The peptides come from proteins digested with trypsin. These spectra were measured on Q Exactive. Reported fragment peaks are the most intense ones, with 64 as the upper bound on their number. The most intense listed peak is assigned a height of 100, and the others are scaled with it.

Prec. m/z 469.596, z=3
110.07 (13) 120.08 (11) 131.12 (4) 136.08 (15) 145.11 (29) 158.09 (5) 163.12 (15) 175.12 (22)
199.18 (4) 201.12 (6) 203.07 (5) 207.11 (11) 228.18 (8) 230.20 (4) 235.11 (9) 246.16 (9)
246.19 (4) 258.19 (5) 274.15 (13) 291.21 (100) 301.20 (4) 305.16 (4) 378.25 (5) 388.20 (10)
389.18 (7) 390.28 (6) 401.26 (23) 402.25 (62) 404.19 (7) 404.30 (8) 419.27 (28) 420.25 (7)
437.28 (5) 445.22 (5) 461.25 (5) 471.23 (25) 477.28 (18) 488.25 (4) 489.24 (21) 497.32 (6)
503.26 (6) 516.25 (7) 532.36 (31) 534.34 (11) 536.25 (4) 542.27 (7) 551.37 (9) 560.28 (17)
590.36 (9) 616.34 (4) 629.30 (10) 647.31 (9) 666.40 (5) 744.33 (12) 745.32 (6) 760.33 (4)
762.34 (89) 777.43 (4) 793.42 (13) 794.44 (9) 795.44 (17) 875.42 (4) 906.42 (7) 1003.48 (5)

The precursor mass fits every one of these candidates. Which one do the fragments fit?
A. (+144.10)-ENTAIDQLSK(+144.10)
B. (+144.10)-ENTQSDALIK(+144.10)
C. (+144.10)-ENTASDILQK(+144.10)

C ((+144.10)-ENTASDILQK(+144.10)).

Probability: 99%
Explained peaks: y1 291.21, b6 762.34, y2-NH3 402.25, y3 532.36, intact tag 145.11, y2 419.27, b3-H2O 471.23, y2-H2O 401.26, b3 489.24, b4 560.28, b1 274.15, b6-H2O 744.33, b2 388.20, b5-H2O 629.30, a1 246.16, b5 647.31, b4-H2O 542.27, a3 461.25, internal-SD 203.07, b7 875.42